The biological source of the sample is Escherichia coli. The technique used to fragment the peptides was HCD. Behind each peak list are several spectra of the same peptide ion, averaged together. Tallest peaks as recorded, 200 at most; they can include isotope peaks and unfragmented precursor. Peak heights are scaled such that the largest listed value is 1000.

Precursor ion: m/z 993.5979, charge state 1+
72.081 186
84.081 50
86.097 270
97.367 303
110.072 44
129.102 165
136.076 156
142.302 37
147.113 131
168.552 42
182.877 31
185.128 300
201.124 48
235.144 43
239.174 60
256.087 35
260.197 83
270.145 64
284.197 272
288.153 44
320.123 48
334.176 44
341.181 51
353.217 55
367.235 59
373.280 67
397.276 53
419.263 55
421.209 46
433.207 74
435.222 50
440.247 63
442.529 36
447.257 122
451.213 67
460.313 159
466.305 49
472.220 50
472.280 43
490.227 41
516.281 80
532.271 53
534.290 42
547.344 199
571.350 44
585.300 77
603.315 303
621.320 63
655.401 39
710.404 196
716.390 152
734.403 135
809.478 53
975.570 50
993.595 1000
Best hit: IAVYSSLIK
Confidence: almost certain, 99%
Molecular formula: C47H80N10O13
Backbone bonds with an ion: 7 of 8
Taxon: Escherichia coli
Marked peaks:
- imm(V), 72.081
- imm(K-NH3), 84.081
- imm(L/I), 86.097
- y1-H2O, 129.102
- imm(Y), 136.076
- y1, 147.113
- b2, 185.128
- int(SL), 201.124
- y2, 260.197
- int(SSL-H2O), 270.145
- b3, 284.197
- int(SSL), 288.153
- int(AVY), 334.176
- y3, 373.280
- a4, 419.263
- int(AVYS), 421.209
- b4, 447.257
- int(YSSL), 451.213
- y4, 460.313
- b5-H2O, 516.281
- b5, 534.290
- y5, 547.344
- b6-H2O, 603.315
- b6, 621.320
- y6, 710.404
- b7-H2O, 716.390
- b7, 734.403
- y7, 809.478
- parent-H2O, 975.570
- parent, 993.595